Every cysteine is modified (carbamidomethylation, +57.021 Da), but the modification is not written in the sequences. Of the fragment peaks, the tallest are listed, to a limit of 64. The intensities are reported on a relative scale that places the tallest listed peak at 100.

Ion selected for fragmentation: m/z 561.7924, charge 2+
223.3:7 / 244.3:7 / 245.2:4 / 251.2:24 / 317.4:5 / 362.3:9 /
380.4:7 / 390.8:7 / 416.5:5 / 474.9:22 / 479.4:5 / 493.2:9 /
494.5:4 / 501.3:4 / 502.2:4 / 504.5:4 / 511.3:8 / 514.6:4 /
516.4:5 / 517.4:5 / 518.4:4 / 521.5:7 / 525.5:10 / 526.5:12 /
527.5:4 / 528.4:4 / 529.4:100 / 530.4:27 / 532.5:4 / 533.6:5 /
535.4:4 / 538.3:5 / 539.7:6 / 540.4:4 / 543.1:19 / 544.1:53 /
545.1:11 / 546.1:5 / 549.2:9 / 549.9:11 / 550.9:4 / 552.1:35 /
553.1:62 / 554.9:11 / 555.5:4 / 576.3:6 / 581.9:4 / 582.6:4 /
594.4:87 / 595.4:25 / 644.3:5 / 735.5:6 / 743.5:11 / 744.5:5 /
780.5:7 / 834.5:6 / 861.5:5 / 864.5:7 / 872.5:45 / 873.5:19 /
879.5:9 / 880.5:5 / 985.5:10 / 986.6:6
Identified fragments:
m/z 244.3: y2 +PK
m/z 529.4: y5 +PST
m/z 644.3: y6 +D
m/z 743.5: y7 +V
m/z 872.5: y8 +E
m/z 985.5: y9 +L
m/z 493.2: y9++
m/z 251.2: b2 +HL
m/z 380.4: b3 +E
m/z 479.4: b4 +V
m/z 594.4: b5 +D
m/z 879.5: b8 +PST
m/z 362.3: b3-H2O
m/z 576.3: b5-H2O
m/z 861.5: b8-H2O
m/z 223.3: a2
m/z 553.1: prec-H2O++
m/z 530.4: y5 13C
m/z 595.4: b5 13C
m/z 744.5: y7 13C
m/z 873.5: y8 13C
m/z 880.5: b8 13C
m/z 986.6: y9 13C
Interpretation: HLEVDPSTPK
Confidence: 99%
Modified residues: none
Formula: C49H79N13O17
Error: -1.3 ppm
Species: Magallana gigas
Stretches of unproven order: P6-T8, P9-K10

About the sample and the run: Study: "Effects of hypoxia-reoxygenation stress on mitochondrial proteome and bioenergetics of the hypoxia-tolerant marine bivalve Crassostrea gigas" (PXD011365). The analysed material came from Magallana gigas. Sample details: material: gill mitochondria; extract: phosphoprotein-enriched mitochondrial proteins. Digestion enzyme: trypsin. Expect fragment mass errors of up to 0.5 m/z.